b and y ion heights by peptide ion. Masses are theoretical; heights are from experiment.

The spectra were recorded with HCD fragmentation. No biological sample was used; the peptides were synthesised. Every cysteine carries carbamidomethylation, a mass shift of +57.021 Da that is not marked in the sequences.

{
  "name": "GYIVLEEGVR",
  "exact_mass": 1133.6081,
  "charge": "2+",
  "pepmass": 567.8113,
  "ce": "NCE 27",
  "data": [[175.12,5,"y1"],[221.09,31,"b2"],[274.19,2,"y2"],[331.21,12,"y3"],[334.18,59,"b3"],[351.69,2,"y6++"],[401.23,3,"y7++"],[433.24,19,"b4"],[457.77,8,"y8++"],[460.25,15,"y4"],[539.30,1,"y9++"],[546.33,4,"b5"],[589.29,47,"y5"],[675.37,2,"b6"],[702.38,100,"y6"],[801.45,97,"y7"],[804.41,1,"b7"],[861.44,1,"b8"],[914.53,23,"y8"],[960.50,1,"b9"]]
}

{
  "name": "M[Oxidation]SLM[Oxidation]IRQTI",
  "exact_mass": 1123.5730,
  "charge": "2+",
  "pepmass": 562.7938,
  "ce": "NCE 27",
  "data": [[132.10,22,"y1"],[233.15,30,"y2"],[235.07,73,"b2"],[348.16,46,"b3"],[361.21,6,"y3"],[382.69,4,"b6++"],[389.22,6,"y6++"],[445.76,10,"y7++"],[446.72,21,"b7++"],[489.28,2,"y8++"],[495.19,30,"b4"],[497.25,49,"b8++"],[517.31,73,"y4"],[608.28,7,"b5"],[630.39,71,"y5"],[764.38,12,"b6"],[777.43,100,"y6"],[890.51,67,"y7"],[892.44,19,"b7"],[977.54,36,"y8"],[993.49,12,"b8"]]
}

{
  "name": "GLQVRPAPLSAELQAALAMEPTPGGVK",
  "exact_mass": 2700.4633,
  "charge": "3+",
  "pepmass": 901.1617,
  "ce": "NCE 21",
  "data": [[147.11,8,"y1"],[246.18,2,"y2"],[299.17,2,"b3"],[303.20,2,"y3"],[360.22,1,"y4"],[457.28,36,"y5"],[545.82,2,"b11++"],[554.34,6,"b5"],[558.32,3,"y6"],[610.34,19,"b12++"],[621.33,1,"y13++"],[655.38,90,"y7"],[666.89,15,"b13++"],[685.36,4,"y14++"],[722.43,7,"b7"],[730.91,23,"b14++"],[741.90,2,"y15++"],[766.43,63,"b15++"],[784.42,59,"y8"],[801.95,96,"b16++"],[858.49,89,"b17++"],[894.01,100,"b18++"],[915.46,93,"y9"],[932.57,2,"b9"],[959.53,32,"b19++"],[986.50,76,"y10"],[1024.05,39,"b20++"],[1072.58,1,"b21++"],[1090.64,3,"b11"],[1099.58,37,"y11"],[1123.10,10,"b22++"],[1170.62,24,"y12"],[1171.63,14,"b23++"],[1219.68,9,"b12"],[1241.66,14,"y13"],[1278.19,6,"b26++"],[1332.76,6,"b13"],[1369.71,5,"y14"],[1460.82,3,"b14"],[1531.86,2,"b15"],[1602.90,1,"b16"]]
}